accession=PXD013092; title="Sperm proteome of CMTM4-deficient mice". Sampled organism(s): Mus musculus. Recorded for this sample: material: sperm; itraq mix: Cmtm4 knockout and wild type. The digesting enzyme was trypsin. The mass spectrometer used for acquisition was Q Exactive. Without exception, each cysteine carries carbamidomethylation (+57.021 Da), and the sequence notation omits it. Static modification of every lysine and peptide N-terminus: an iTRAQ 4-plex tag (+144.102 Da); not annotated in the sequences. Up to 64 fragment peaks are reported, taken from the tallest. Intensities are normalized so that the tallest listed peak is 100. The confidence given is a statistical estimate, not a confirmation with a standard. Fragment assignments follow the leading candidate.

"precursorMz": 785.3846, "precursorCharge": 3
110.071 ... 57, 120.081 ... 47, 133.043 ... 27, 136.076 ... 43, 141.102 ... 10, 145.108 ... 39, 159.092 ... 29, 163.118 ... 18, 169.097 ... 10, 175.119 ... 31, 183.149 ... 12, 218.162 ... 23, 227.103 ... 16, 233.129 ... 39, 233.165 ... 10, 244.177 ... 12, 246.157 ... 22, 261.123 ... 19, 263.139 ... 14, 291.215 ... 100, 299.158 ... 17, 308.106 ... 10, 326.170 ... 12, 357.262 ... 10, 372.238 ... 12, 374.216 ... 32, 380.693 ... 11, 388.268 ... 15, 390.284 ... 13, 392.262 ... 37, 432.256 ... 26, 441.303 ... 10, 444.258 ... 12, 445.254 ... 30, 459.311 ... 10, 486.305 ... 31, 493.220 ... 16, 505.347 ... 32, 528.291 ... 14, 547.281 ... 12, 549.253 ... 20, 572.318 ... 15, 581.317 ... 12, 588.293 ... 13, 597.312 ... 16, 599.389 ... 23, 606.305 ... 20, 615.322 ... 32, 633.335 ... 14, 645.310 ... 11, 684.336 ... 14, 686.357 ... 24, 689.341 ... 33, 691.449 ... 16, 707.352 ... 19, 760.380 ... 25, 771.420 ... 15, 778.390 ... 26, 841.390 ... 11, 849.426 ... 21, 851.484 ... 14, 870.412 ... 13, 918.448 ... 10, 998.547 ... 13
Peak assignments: 291.215 -> y1 +K, 392.262 -> y2 +T, 505.347 -> y3 +L, 691.449 -> y5 +SV, 851.484 -> y6 +C, 998.547 -> y7 +F, 246.157 -> b1 +T, 493.220 -> b3 +CS, 606.305 -> b4 +L, 707.352 -> b5 +T, 778.390 -> b6 +A, 849.426 -> b7 +A, 588.293 -> b4-H2O, 689.341 -> b5-H2O, 760.380 -> b6-H2O, 918.448 -> b8-H2O, 218.162 -> a1, 120.081 -> immonium F, 133.043 -> immonium C(cam), 136.076 -> immonium Y, 145.108 -> cleaved tag
Rank 1: TCSLTAASCPYFCSVLTK
Conf.: very high, 99%
Chemical formula: C96[13C]6H164N24[15N]2O31S3
Theoretical neutral mass: 2353.1360 Da
Error: -1.7 ppm
Matched intensity: 44%
Cleavages seen: 12 of 17
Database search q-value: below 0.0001
Residues the ladder does not order: C2-S3, S8-Y11, S14-V15